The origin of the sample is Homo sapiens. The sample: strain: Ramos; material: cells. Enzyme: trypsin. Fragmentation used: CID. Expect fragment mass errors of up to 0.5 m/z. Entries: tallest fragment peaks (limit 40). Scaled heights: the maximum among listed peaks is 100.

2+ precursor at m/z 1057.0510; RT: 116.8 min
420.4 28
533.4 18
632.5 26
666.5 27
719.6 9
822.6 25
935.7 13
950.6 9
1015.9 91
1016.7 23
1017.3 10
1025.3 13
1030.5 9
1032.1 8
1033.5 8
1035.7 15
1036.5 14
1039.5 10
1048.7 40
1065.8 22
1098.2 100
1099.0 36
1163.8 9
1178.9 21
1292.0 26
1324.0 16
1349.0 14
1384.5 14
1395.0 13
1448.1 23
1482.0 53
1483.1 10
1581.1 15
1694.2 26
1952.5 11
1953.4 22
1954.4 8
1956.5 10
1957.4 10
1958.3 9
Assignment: [TMTpro]-DLVSAC[Carbamidomethyl]DLLGVGAEYAR, high, 99%
PTMs: a TMTpro tag on the N-terminus and carbamidomethylation on C6
Elemental formula: C85[13C]7H150N22[15N]2O30S
Explained intensity: 47%
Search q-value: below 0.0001
Source protein: MAU2 chromatid cohesion factor homolog (MAU2, Q9Y6X3)
Taxon: Homo sapiens
Peaks accounted for: 420.4 -> b1, 533.4 -> b2, 632.5 -> b3, 666.5 -> y6, 719.6 -> b4, 822.6 -> y8, 935.7 -> y9, 950.6 -> b6, 1065.8 -> b7, 1163.8 -> y11, 1178.9 -> b8, 1292.0 -> b9, 1324.0 -> y12, 1349.0 -> b10, 1395.0 -> y13, 1448.1 -> b11, 1482.0 -> y14, 1483.1 -> y14 isotope, 1581.1 -> y15, 1694.2 -> y16